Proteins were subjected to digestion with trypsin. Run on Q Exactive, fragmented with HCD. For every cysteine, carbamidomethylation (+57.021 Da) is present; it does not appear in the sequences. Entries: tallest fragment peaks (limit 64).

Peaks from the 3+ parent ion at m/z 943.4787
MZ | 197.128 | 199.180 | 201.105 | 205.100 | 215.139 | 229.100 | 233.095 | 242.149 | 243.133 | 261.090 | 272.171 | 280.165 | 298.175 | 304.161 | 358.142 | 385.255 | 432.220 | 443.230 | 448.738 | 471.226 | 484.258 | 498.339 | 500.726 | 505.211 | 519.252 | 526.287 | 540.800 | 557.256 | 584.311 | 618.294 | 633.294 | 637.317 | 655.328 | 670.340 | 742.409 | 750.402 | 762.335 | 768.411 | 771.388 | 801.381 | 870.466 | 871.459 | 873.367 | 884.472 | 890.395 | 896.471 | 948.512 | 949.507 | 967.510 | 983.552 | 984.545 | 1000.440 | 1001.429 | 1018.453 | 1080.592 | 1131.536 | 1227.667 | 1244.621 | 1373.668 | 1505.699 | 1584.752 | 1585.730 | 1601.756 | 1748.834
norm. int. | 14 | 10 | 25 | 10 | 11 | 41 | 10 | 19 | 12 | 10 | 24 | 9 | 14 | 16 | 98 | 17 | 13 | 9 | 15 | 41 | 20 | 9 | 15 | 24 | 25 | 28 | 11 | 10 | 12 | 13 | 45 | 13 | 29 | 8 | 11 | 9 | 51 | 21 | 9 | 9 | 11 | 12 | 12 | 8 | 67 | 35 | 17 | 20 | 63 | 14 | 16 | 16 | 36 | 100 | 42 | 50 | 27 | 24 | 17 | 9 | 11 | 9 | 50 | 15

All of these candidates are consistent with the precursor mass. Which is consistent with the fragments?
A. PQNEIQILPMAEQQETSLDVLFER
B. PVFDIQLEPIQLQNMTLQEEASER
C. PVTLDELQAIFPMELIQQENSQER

Answer: C

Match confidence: 99%
Assignments:
m/z 304.16: y2
m/z 432.22: y3
m/z 519.25: y4
m/z 633.29: y5
m/z 762.34: y6
m/z 890.40: y7
m/z 1018.45: y8
m/z 1131.54: y9
m/z 1244.62: y10
m/z 1373.67: y11
m/z 1601.76: y13
m/z 801.38: y13^2
m/z 1748.83: y14
m/z 197.13: b2
m/z 298.18: b3
m/z 526.29: b5
m/z 655.33: b6
m/z 768.41: b7
m/z 896.47: b8
m/z 967.51: b9
m/z 1080.59: b10
m/z 1227.67: b11
m/z 873.37: y7-17
m/z 1000.44: y8-18
m/z 1001.43: y8-17
m/z 500.73: y8-18^2
m/z 280.17: b3-18
m/z 637.32: b6-18
m/z 750.40: b7-18
m/z 201.11: internal PM-28
m/z 215.14: internal TL
m/z 229.10: internal PM
m/z 233.10: internal ME-28
m/z 242.15: internal LQ
m/z 243.13: internal EL
m/z 261.09: internal ME
m/z 358.14: internal PME
m/z 471.23: internal PMEL
m/z 505.21: internal FPME
m/z 584.31: internal PMELI